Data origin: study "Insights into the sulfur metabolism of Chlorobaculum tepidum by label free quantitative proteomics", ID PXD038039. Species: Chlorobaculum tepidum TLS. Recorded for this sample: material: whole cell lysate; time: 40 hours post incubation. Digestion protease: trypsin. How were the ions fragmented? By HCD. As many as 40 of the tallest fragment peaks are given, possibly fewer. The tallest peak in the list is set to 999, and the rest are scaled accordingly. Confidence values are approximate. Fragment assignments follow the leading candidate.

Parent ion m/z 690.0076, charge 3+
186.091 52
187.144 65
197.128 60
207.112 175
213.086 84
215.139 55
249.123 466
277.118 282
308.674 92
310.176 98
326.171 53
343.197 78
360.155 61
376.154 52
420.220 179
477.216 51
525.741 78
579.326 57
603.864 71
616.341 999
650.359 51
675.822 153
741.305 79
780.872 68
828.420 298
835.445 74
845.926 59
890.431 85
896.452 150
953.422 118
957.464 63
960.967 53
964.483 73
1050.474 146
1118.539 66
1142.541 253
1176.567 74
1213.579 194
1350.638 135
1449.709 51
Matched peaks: internal TL-CO at 187.144 | internal PV at 197.128 | internal PD at 213.086 | internal TL at 215.139 | a2 at 249.123 | b2 at 277.118 | y6++ at 308.674 | internal TLQ at 343.197 | b3-H2O at 360.155 | y4 at 420.220 | y6 at 616.341 | y13++ at 675.822 | y15-NH3++ at 780.872 | y8 at 828.420 | y16++ at 845.926 | y17++ at 896.452 | y9 at 957.464 | y18++ at 960.967 | y11 at 1142.541 | y12 at 1213.579 | y13 at 1350.638 | y14 at 1449.709
Putative IDs:
1) FETLQVHAGQEPDPVTGSR, 99%
PTMs: none
Chemical formula: C89H138N26O31
Theoretical neutral mass: 2067.0021 Da
Mass error: -0.6 ppm
Cleavages seen: 11 of 18
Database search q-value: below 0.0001
Order taken from the database: L4-Q5, G9-Q10, P12-D13, P14-V15, T16-R19